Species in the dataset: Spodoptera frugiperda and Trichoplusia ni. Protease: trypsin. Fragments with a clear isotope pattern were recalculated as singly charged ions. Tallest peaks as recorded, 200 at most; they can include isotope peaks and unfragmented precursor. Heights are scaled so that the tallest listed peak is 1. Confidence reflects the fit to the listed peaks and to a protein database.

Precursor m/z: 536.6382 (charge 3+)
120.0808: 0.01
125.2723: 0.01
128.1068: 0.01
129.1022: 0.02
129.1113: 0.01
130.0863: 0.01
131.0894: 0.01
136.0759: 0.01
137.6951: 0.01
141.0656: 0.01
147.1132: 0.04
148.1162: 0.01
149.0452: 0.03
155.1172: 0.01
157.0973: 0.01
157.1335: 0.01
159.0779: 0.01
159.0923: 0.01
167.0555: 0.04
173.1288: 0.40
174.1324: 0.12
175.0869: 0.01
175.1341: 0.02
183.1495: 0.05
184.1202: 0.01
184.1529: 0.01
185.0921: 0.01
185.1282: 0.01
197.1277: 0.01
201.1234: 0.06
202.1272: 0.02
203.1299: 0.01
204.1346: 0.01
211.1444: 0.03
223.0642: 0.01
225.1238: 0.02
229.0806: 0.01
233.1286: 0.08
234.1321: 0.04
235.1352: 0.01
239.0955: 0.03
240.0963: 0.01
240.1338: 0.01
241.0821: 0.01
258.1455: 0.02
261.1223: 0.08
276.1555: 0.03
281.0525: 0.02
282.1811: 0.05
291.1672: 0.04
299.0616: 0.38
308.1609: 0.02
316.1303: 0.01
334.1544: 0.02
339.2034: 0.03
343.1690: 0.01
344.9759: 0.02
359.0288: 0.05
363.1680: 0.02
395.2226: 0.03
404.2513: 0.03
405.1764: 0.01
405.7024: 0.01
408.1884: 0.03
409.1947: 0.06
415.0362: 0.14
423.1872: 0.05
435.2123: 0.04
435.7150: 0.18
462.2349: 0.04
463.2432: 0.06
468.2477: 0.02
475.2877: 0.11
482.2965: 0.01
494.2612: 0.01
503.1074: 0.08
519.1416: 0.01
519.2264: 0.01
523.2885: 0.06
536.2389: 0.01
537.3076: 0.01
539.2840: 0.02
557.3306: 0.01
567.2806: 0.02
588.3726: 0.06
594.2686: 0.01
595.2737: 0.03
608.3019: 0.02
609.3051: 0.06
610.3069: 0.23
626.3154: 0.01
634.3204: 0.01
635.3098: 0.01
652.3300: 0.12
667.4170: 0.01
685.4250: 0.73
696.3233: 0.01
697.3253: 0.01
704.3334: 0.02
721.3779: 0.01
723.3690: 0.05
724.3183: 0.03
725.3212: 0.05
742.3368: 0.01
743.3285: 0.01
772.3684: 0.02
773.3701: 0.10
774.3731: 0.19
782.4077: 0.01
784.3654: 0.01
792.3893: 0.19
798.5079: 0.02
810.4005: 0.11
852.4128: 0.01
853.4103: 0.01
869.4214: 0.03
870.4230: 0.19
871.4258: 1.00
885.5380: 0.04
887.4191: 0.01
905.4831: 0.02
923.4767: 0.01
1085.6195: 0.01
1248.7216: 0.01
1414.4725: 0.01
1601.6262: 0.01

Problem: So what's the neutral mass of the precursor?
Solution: First m/z − 1.00728, then × 3: 1606.893 Da.

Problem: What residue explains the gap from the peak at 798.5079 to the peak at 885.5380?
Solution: The residue mass of serine (S) is 87.0320, which matches the gap of 87.0301.

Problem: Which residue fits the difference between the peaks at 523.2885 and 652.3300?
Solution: The spacing of 129.0415 matches glutamate (E), whose residue mass is 129.0426.

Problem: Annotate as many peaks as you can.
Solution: 147.1132 is y1; 204.1346 is y2; 291.1672 is y3; 404.2513 is y4; 475.2877 is y5; 588.3726 is y6; 685.4250 is y7; 798.5079 is y8; 885.5380 is y9; 1085.6195 is y11; 185.0921 is b2; 523.2885 is b5; 652.3300 is b6; 723.3690 is b7; 810.4005 is b8; 923.4767 is b9; 129.1022 is y1-H2O; 130.0863 is y1-NH3; 667.4170 is y7-H2O; 634.3204 is b6-H2O; 635.3098 is b6-NH3; 792.3893 is b8-H2O; 157.0973 is a2; 782.4077 is a8; 240.1338 is internal LSG-H2O; 258.1455 is internal LSG; 282.1811 is internal PIA; 339.2034 is internal PIQ; 468.2477 is internal PIQE; 482.2965 is internal PIALS; 539.2840 is internal PIQEA; 626.3154 is internal PIQEAS; 131.0894 is y1-NH3 isotope; 148.1162 is y1 isotope

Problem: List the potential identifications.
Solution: PSPIQEASIPIALSGK
Assignment confidence: 99%
Other possibilities: none

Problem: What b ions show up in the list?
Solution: b2, b5, b6, b7, b8 and b9.